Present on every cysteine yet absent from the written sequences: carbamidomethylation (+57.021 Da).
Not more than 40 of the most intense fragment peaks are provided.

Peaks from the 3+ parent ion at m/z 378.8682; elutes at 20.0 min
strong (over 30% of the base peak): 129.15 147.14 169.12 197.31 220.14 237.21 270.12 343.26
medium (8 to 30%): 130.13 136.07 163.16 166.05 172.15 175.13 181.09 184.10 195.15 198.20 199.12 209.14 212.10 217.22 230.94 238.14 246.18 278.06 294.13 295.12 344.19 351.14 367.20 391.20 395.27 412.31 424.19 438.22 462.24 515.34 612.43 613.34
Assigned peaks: 147.14: y1 +K | 246.18: y2 +V | 343.26: y3 +P | 172.15: y3 2+ | 515.34: y5 +GD | 612.43: y6 +P | 237.21: b2 +VH | 294.13: b3 +G | 395.27: b4 +T | 129.15: y1-H2O | 209.14: a2 | 367.20: a4
Match: VHGTQPGDPVK (secure)
PTMs: none
Elemental formula: C49H79N15O16
Monoisotopic mass: 1133.5829 Da
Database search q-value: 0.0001
Residues the ladder does not order: V1-H2, G7-D8

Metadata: Material from Mycolicibacterium smegmatis was analysed. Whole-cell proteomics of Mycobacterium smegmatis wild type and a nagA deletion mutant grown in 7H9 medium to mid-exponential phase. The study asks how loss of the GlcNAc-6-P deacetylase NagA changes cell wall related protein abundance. Conditions of this sample: material: whole cells; medium: Middlebrook 7H9; time: mid-exponential phase (OD600 0.8); genotype: nagA deletion mutant. Cleavage enzyme: trypsin. The data come from Orbitrap Fusion. Fragment masses are of low resolution, good to about 0.5 m/z.